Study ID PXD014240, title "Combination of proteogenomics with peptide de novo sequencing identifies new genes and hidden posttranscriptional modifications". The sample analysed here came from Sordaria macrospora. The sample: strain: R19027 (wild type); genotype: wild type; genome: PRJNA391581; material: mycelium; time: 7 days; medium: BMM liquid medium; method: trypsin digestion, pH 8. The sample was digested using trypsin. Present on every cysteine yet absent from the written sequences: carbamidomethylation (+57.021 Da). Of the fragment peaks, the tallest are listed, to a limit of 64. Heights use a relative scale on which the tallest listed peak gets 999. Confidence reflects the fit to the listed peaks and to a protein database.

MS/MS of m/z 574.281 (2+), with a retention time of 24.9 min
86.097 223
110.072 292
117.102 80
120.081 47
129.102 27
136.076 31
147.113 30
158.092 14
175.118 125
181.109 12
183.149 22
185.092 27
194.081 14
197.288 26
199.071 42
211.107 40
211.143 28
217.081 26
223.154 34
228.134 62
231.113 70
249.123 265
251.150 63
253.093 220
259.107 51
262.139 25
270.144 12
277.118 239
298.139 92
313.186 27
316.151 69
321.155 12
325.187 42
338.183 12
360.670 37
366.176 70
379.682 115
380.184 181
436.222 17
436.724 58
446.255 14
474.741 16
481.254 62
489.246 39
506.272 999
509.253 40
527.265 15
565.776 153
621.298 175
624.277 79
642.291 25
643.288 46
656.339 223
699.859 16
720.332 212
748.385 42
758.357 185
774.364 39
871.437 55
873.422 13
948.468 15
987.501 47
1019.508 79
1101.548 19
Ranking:
* EFLHDPAYR | firm, 99%
Formula: C53H74N14O15; Monoisotopic mass: 1146.5458 Da; Matched intensity: 63%; Organism: Sordaria macrospora; Measured neutral mass: 1146.547 Da
Peak identities: 175.12 (y1) | 338.18 (y2) | 506.27 (y4) | 621.30 (y5) | 758.36 (y6) | 379.68 (y6 2+) | 871.44 (y7) | 436.22 (y7 2+) | 277.12 (b2) | 527.27 (b4) | 642.29 (b5) | 158.09 (y1-NH3) | 321.16 (y2-NH3) | 489.25 (y4-NH3) | 259.11 (b2-H2O) | 509.25 (b4-H2O) | 624.28 (b5-H2O) | 249.12 (a2) | 223.15 (int(LH-CO)) | 251.15 (int(LH)) | 253.09 (int(HD)) | 366.18 (int(LHD)) | 86.10 (L/I immonium) | 110.07 (H immonium) | 120.08 (F immonium) | 136.08 (Y immonium)